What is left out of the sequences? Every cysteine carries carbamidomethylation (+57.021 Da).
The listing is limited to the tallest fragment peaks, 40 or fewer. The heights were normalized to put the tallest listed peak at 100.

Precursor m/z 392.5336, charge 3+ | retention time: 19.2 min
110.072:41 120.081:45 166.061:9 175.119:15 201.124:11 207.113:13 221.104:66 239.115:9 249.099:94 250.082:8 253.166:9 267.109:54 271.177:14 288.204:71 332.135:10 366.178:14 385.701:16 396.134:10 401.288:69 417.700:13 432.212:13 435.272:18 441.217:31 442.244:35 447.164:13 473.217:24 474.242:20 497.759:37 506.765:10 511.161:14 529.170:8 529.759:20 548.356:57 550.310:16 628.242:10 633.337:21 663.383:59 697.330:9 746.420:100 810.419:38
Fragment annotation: 110.072: imm(H), 120.081: imm(F), 201.124: a2, 239.115: EH-CO internal, 249.099: EH-H2O internal, 267.109: EH internal, 271.177: y2-NH3, 288.204: y2, 366.178: b3, 401.288: y3, 442.244: y7-CH4SO++, 474.242: y7++, 529.170: EHM(+15.99)D internal, 529.759: y8-H2O++, 548.356: y4, 628.242: b5, 663.383: y5, 746.420: y6-CH4SO, 810.419: y6
Assignment: VEHM(+15.99)DFIRI
Reliability: almost certain, 99%
Molecular formula: C52H82N14O15S
Monoisotopic mass: 1174.5805 Da
Mass error: -1.3 ppm
Explained intensity: 67%
Backbone bonds with an ion: 6 of 8
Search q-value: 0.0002
Protein: Large ribosomal subunit protein bL25 (rplY, Q9KRK0)
Species: Vibrio cholerae
Observed mass: 1174.579 Da

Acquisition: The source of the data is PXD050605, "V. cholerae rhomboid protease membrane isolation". The sample is from Vibrio cholerae O1 biovar El Tor str. N16961. Sample details: strain: N16961; material: membrane fraction; fraction: gel band 10. Proteolysis: trypsin. Spectrometer: Orbitrap Fusion Lumos.